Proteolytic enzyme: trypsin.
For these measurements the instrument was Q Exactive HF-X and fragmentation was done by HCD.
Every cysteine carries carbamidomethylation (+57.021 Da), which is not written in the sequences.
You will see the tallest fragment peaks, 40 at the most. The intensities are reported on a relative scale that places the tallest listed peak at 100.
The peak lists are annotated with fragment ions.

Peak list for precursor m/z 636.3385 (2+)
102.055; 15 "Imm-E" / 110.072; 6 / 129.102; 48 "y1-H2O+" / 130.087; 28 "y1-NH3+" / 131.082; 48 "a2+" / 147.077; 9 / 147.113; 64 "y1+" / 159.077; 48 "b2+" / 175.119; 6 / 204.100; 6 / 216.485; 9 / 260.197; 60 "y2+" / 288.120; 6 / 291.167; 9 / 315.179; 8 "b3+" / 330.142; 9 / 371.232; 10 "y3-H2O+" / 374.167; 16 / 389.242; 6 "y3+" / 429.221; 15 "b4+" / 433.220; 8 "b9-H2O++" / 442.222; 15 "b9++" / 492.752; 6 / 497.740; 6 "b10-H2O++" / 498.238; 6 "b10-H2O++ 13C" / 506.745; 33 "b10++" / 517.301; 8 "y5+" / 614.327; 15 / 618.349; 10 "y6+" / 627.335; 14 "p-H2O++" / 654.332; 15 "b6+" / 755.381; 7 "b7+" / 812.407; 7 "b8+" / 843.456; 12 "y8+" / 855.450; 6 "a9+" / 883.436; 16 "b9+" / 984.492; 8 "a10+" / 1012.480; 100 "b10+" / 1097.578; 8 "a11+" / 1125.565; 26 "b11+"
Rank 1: TGRNPQTGAEIK (very high, 99%)
Cleavages seen: 9 of 11
Measured neutral mass: 1270.662 Da